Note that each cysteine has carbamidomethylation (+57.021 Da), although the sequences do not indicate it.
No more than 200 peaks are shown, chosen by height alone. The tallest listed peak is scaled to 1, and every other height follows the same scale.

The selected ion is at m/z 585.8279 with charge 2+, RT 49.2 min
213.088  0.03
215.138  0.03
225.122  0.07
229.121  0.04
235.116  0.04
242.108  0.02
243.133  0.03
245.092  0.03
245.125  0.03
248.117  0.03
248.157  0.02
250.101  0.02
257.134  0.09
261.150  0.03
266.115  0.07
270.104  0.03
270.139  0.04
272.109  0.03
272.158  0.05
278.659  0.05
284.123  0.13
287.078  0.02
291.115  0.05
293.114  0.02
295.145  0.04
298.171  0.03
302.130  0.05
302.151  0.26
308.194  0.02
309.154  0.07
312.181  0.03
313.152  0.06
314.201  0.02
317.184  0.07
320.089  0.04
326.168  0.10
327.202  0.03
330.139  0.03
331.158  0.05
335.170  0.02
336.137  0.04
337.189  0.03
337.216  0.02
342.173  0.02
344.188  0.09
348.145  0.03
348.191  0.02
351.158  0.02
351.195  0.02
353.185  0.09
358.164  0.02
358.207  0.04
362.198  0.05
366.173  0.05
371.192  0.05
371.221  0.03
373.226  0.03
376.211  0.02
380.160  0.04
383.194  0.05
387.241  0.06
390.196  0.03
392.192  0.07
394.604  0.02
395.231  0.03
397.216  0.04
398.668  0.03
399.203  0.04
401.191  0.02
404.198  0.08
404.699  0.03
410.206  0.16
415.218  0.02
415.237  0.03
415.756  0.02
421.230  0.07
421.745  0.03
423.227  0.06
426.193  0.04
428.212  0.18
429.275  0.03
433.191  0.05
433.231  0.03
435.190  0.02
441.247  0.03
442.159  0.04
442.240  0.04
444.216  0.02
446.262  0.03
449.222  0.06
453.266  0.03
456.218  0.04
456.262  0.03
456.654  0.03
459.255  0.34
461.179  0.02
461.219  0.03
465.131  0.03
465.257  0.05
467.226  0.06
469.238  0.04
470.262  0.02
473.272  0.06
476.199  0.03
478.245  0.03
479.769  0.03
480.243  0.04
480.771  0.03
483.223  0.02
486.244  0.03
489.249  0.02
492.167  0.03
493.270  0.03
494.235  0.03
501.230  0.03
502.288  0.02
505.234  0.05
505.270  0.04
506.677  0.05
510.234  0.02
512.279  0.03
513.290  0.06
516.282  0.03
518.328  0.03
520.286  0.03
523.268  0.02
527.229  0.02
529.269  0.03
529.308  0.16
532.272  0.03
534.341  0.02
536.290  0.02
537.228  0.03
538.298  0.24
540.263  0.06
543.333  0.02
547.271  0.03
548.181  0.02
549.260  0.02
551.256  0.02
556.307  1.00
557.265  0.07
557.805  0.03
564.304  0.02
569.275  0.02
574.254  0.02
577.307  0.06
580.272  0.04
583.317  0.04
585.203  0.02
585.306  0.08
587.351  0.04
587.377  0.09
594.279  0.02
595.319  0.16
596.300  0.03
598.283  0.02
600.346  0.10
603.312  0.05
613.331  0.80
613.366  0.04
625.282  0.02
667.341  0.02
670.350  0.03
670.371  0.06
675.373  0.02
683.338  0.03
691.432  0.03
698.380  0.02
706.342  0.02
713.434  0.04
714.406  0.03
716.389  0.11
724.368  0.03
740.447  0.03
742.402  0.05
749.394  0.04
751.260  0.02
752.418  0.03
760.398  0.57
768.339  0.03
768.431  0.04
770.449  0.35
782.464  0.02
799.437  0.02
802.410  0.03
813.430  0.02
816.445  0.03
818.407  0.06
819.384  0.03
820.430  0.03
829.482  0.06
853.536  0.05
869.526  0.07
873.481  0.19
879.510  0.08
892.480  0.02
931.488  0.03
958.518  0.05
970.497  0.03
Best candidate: (+42.01)-ASTVGLAPGLSR
Chance of being right: 90%
Alternative assignments: nothing close
Molecular formula: C50H87N15O17 | Calculated mass: 1169.6404 Da | Intensity explained: 10% | Precursor neutral mass: 1169.641 Da | Order not shown by the fragments: A1-T3, P8-R12
Peak assignments:
mz,ion
770.449,y8
529.308,y5
284.123,b3-H2O
600.346,y6
869.526,y9
577.307,precursor-NH3²⁺
383.194,b4-H2O
302.130,b3
713.434,y7
358.207,y3-NH3
583.317,y6-NH3
415.237,y4-NH3
512.279,y5-NH3
245.125,y2-NH3

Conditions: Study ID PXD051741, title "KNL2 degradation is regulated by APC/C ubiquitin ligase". The sample was obtained from Arabidopsis thaliana. Experimental condition: extract: IgG bead affinity purification, in-gel tryptic digest. Cleaved with trypsin. Which instrument? maXis.